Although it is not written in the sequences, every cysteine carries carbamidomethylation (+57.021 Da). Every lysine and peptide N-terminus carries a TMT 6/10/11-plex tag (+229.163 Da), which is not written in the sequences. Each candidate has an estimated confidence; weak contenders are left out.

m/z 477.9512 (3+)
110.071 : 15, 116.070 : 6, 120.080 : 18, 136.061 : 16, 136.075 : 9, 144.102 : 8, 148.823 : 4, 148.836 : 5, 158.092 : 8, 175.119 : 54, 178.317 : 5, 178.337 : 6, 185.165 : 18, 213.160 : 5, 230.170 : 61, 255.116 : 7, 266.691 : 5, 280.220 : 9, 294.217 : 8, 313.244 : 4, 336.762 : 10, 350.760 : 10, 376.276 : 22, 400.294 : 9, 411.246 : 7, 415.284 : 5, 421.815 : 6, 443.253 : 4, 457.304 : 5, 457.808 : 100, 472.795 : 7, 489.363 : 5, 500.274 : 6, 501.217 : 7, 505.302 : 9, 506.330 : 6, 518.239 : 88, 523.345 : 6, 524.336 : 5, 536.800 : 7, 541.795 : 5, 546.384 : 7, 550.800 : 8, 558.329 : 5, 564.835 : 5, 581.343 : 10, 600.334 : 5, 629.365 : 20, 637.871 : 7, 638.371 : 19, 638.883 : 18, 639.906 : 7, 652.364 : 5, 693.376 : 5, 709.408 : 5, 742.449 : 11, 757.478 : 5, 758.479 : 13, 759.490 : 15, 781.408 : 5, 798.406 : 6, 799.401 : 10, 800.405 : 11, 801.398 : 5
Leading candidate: KLVDPMDR (prob. 0.98)
Calculated mass: 1430.8321 Da
Bond coverage: 6 of 7
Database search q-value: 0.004
Protein match: Large ribosomal subunit protein uL24m (MRPL24, Q96A35)
Species: Homo sapiens
Measured neutral mass: 1430.832 Da
Peptide ends: one end was not made by the enzyme
Order not shown by the fragments: M6-D7
Peak annotations: 158.092 [y1-17], 175.119 [y1], 230.170 [intact tag], 294.217 [b1^2], 350.760 [b2^2], 400.294 [b3^2], 457.808 [b4^2], 501.217 [y4-17], 506.330 [b5^2], 518.239 [y4], 629.365 [b7^2]

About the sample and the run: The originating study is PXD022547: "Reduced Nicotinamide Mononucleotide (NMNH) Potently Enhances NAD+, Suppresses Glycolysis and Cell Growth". Biological source: Homo sapiens. Sample details: material: cultured cells. Protein cleavage by trypsin. The measurements used Orbitrap Fusion Lumos as the mass spectrometer and HCD for fragmentation.